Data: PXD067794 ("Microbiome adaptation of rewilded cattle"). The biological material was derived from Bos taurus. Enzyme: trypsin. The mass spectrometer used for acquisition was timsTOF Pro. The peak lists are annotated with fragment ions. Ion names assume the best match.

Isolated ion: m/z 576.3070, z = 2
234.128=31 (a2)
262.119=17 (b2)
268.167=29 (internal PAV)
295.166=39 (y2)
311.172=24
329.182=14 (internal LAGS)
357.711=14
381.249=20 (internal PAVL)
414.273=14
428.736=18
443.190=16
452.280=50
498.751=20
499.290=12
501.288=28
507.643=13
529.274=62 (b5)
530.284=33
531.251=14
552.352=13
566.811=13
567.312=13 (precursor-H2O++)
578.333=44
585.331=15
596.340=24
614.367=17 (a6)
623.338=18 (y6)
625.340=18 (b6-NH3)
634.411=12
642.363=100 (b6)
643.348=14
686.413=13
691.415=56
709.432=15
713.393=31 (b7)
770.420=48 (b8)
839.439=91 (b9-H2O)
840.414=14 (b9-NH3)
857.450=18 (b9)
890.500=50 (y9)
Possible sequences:
1) NFPAVLAGSLY - secure
Mods: none
Elemental formula: C55H82N12O15
Calculated mass: 1150.6023 Da
Explained intensity: 57%
Backbone bonds with an ion: 6 of 10
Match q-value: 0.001
Precursor neutral mass: 1150.599 Da